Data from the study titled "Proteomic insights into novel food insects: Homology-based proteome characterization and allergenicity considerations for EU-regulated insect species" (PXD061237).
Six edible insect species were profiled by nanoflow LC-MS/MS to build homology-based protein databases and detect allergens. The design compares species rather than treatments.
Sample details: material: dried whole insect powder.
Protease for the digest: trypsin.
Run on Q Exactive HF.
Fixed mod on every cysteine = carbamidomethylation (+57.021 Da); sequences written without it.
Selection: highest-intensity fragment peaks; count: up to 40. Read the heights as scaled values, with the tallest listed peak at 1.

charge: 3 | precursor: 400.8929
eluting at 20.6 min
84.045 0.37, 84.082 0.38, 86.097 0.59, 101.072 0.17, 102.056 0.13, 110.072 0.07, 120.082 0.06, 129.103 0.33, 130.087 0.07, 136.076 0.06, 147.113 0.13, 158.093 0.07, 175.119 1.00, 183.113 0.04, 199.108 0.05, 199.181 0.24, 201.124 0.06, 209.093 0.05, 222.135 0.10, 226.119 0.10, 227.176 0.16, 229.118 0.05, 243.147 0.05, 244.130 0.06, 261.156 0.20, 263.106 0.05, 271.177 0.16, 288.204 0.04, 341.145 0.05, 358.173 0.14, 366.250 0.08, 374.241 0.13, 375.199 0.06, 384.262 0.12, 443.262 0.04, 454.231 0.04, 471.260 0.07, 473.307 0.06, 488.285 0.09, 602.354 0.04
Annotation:
147.113,y1
261.156,y2
374.241,y3
473.307,y4
602.354,y5
243.147,b2
358.173,b3
471.260,b4
129.103,y1-H2O
130.087,y1-NH3
244.130,y2-NH3
226.119,b2-NH3
341.145,b3-NH3
454.231,b4-NH3
443.262,a4
84.045,Imm-E-H2O
84.082,Imm-K-NH3
86.097,Imm-L/I
101.072,Imm-Q
102.056,Imm-E
Top candidate: KNDIQEVLNK [high]
Formula: C51H89N15O18
Theoretical neutral mass: 1199.6510 Da
Bond coverage: 8 of 9
Source protein: Apolipophorins (Q9U943)
Residues: 2455-2464
Residues the ladder does not order: K1-N2